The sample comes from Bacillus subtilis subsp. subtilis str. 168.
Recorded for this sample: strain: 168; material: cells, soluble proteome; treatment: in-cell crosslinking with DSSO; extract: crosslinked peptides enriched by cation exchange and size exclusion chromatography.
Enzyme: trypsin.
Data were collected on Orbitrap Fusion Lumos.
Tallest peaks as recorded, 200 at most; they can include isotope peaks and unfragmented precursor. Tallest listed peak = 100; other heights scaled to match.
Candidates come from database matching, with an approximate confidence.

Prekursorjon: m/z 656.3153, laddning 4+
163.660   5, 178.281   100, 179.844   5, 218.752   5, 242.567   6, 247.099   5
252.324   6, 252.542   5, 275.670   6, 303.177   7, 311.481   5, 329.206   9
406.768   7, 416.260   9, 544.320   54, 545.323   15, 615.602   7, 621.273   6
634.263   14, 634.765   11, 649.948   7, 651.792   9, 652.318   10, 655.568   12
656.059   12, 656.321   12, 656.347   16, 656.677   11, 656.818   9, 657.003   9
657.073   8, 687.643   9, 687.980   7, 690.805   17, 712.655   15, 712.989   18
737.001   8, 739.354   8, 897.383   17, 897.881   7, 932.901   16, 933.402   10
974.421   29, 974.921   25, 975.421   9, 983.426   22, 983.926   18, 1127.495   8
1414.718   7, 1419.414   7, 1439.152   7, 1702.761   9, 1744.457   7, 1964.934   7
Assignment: M(ox)YGHTEFINHYGPTEATIGAIAGR, 0.90
Backbone bonds with an ion: 7 of 23
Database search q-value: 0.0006
Order not shown by the fragments: M1-E15, A22-R24
Peak identities: 544.32 = y6 | 974.42 = b17-18^2+ | 974.92 = b17-18^2+ isotope | 983.43 = b17^2+ | 712.99 = b19^3+ isotope | 983.93 = b17^2+ isotope | 897.38 = b15^2+ | 932.90 = b16^2+ | 712.66 = b19^3+ | 545.32 = y6 isotope | 656.32 = p^4+ | 933.40 = b16^2+ isotope | 975.42 = b17-18^2+ 2nd isotope | 329.21 = y7^2+ | 416.26 = y4 | 897.88 = b15^2+ isotope | 303.18 = y3